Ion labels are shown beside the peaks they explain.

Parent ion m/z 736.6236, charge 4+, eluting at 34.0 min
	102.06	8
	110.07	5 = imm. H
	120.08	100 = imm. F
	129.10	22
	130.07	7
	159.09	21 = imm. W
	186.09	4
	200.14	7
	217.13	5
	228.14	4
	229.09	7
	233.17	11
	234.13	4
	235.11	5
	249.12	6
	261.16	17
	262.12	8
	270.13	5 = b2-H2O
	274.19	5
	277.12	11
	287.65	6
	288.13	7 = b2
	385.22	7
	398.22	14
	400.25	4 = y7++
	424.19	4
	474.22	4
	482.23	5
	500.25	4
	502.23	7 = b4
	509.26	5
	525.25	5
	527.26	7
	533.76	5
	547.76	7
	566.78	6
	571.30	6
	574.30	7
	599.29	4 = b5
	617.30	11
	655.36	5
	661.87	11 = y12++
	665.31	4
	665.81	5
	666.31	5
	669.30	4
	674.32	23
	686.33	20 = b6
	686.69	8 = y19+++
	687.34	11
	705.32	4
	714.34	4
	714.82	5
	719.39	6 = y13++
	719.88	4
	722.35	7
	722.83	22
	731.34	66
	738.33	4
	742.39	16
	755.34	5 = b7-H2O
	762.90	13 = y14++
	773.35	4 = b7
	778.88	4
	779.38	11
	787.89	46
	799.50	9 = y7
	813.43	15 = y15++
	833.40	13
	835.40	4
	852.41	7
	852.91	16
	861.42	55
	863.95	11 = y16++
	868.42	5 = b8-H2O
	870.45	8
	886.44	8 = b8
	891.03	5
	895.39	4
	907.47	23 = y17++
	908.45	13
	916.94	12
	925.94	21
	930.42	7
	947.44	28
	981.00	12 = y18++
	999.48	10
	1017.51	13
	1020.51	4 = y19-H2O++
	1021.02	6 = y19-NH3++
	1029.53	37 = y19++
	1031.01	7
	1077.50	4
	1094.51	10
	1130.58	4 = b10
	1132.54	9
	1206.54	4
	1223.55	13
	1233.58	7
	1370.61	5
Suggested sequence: WTVDPSSLPFSTTSDLSAHDGIIGQRR (firm, 99%)
PTMs: none; Formula: C128H199N37O43; Monoisotopic mass: 2942.4522 Da; Backbone bonds with an ion: 14 of 26; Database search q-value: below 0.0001; Taxon: Nitratidesulfovibrio vulgaris

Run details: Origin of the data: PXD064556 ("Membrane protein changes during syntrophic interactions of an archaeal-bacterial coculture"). Species listed for the study: Nitratidesulfovibrio vulgaris str. Hildenborough and Methanococcus maripaludis S2. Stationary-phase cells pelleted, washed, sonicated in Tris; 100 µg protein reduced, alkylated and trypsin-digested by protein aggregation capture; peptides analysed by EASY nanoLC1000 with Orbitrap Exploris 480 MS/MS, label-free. Experimental condition: material: whole cells; medium: CCMA medium, anaerobic, 37 °C; time: stationary phase. Proteins were cut into peptides with trypsin. Fragmentation was carried out by HCD, with Orbitrap Exploris 480 as the instrument.